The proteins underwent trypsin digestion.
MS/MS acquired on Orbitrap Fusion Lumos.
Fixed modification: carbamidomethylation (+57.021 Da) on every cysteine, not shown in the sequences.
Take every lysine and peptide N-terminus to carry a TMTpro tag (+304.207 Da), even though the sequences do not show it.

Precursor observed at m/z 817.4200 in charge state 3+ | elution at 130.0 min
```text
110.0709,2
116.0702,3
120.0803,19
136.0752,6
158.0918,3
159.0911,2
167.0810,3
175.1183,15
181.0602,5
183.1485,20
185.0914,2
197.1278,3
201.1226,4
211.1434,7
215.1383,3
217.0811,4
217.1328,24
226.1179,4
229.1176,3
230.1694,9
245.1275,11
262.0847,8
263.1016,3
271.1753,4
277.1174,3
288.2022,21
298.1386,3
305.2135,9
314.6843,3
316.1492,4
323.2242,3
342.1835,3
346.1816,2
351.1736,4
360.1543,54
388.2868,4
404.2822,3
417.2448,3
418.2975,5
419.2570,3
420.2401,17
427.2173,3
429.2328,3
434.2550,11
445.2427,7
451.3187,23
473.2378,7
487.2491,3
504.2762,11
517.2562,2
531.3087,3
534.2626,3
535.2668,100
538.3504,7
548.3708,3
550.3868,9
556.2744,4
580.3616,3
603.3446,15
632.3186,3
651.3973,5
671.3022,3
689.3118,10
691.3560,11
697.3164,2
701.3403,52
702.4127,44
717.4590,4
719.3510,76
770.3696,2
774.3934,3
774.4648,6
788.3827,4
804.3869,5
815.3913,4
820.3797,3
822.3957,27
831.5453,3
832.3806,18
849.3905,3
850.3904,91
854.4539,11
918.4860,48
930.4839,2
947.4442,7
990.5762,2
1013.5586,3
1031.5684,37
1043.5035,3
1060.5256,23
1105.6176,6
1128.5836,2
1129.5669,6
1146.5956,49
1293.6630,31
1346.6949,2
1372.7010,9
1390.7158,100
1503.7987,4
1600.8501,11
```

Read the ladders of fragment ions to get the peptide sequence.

Neutral precursor mass: 2449.238 Da, from m/z 817.4200 at charge 3+.

Stepping through the y ions from the C-terminus, beginning from water plus a proton (19.018):
y1 175.1183: +156.1005 = R
y2 288.2022: +113.0839 = L/I
y3 417.2448: +129.0426 = E
y4 504.2762: +87.0314 = S
y5 603.3446: +99.0684 = V
y6 702.4127: +99.0681 = V
y8 918.4860: +216.0733 = tentatively D + T, or E + S, order unknown
y9 1031.5684: +113.0824 = L/I
y10 1146.5956: +115.0272 = D
y11 1293.6630: +147.0674 = F
y12 1390.7158: +97.0528 = P
y13 1503.7987: +113.0829 = L/I
y14 1600.8501: +97.0514 = P
Delta (MH+ - last y): 849.40 = a gap (residues unknown)

From a start of one proton (1.007), the b ions read from the N-terminal end:
b1 420.2401: +419.2328 = D with the terminal +304.21
b2 535.2668: +115.0267 = D
b3 632.3186: +97.0518 = P
b4 719.3510: +87.0324 = S
b5 850.3904: +131.0394 = M
b6 947.4442: +97.0538 = P
b7 1060.5256: +113.0814 = L/I

Combined: DDPSMPLPFDL[216.0733 Da]VVSELR. These steps give only the mass of each gap. L = Leu or Ile.

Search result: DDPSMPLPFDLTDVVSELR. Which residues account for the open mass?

216.0733: TD, 216.075 by calculation
Total: 2449.237 Da calculated, 2449.238 Da from the precursor.

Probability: 0.99
Labelled peaks: 175.1183 y1, 288.2022 y2, 417.2448 y3, 504.2762 y4, 603.3446 y5, 702.4127 y6, 918.4860 y8, 1031.5684 y9, 1146.5956 y10, 1293.6630 y11, 1390.7158 y12, 1503.7987 y13, 1600.8501 y14, 420.2401 b1, 535.2668 b2, 632.3186 b3, 719.3510 b4, 850.3904 b5, 947.4442 b6, 1060.5256 b7, 158.0918 y1-NH3, 271.1753 y2-NH3, 487.2491 y4-NH3, 1013.5586 y9-H2O, 1128.5836 y10-H2O, 1129.5669 y10-NH3, 1372.7010 y12-H2O, 517.2562 b2-H2O, 701.3403 b4-H2O, 832.3806 b5-H2O, 691.3560 a4, 822.3957 a5, 167.0810 int. PS-H2O, 183.1485 int. PL-CO, 185.0914 int. PS, 197.1278 int. LT-H2O, 201.1226 int. DL-CO, 211.1434 int. PL, 215.1383 int. LT, 217.0811 int. TD, 217.1328 int. PF-CO, 229.1176 int. DL, 245.1275 int. PF, 263.1016 int. FD, 298.1386 int. TDV-H2O, 316.1492 int. TDV, 342.1835 int. MPL, 360.1543 int. PFD, 429.2328 int. LTDV, 473.2378 int. LPFD, 689.3118 int. PFDLTD, 120.0803 imm. F, 305.2135 whole tag